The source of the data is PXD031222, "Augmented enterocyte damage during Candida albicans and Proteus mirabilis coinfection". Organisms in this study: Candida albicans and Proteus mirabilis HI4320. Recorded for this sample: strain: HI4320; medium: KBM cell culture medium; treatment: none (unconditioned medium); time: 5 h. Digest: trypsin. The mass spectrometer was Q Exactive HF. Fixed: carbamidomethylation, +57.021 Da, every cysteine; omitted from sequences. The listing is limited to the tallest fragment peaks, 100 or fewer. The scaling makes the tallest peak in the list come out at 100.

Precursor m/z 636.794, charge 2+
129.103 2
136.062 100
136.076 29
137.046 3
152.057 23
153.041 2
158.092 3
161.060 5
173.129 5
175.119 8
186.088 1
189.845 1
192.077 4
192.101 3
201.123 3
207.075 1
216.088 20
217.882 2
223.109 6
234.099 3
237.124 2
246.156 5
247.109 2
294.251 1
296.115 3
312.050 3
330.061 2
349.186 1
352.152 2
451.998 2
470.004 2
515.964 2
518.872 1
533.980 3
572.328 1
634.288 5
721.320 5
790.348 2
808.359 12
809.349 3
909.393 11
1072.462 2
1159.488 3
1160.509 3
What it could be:
1. ISYTSSGNNSSR - 99%
Theoretical neutral mass: 1271.5742 Da; Explained intensity: 29%; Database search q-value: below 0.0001; Measured neutral mass: 1271.573 Da; Residues whose order the peaks leave open: G7-N9
Annotated peaks: 136.08 -> imm Y, 158.09 -> y1-NH3+, 173.13 -> a2+, 175.12 -> y1+, 201.12 -> b2+, 349.19 -> y3+, 634.29 -> y6+, 721.32 -> y7+, 790.35 -> y8-H2O+, 808.36 -> y8+, 909.39 -> y9+, 1072.46 -> y10+, 1159.49 -> y11+